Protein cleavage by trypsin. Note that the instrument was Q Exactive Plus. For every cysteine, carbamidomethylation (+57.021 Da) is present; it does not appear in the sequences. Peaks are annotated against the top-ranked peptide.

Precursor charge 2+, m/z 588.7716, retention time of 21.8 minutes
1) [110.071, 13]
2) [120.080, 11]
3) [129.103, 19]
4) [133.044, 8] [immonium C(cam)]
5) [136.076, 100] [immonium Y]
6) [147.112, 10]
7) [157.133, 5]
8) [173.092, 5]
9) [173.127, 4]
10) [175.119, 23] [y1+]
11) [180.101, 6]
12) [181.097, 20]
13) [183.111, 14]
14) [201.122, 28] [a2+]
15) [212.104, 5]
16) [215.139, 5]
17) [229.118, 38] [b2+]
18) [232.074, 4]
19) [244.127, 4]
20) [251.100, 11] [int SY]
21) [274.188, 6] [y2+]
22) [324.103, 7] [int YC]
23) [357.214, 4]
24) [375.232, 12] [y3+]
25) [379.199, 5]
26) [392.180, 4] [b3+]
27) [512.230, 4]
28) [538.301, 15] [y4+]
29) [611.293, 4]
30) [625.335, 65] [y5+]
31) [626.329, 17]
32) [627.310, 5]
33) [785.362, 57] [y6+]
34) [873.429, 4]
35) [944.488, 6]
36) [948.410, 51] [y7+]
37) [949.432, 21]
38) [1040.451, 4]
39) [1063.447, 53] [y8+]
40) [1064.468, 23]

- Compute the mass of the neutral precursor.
  1175.529 Da, obtained as 2 × (m/z − 1.00728).

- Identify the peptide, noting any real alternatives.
  IDYCSYTVR
Estimated confidence: high, 99%